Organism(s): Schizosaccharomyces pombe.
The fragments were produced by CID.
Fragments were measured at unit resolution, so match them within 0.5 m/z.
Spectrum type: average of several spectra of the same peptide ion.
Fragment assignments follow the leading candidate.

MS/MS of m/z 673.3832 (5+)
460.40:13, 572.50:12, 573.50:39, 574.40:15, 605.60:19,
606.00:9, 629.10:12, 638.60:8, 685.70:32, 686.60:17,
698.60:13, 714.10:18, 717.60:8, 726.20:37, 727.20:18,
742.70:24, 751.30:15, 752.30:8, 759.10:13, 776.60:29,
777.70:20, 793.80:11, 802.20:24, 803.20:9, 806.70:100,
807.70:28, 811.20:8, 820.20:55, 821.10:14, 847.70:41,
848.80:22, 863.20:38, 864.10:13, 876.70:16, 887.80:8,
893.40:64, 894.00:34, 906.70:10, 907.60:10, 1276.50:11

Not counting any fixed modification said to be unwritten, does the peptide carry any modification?
None.

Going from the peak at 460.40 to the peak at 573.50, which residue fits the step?
Gap: 113.10 | Match: leucine or isoleucine (L/I) | Residue mass: 113.08

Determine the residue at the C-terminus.
Residue: arginine (R).

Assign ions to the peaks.
460.40 is y4, 572.50 is b10++, 573.50 is y5, 574.40 is y5 isotope, 605.60 is y10++, 629.10 is b11++, 638.60 is b18+++, 685.70 is b12++, 714.10 is b13++, 726.20 is y12++, 742.70 is b14++, 776.60 is y13++, 806.70 is b15++, 820.20 is y14++, 847.70 is b23+++, 863.20 is b16++, 876.70 is y15++, 887.80 is b24-NH3+++, 893.40 is b24+++, 906.70 is b17++

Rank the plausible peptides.
SALRITRESELLGGQLSTQITREHIILTAR
Match confidence: 0.99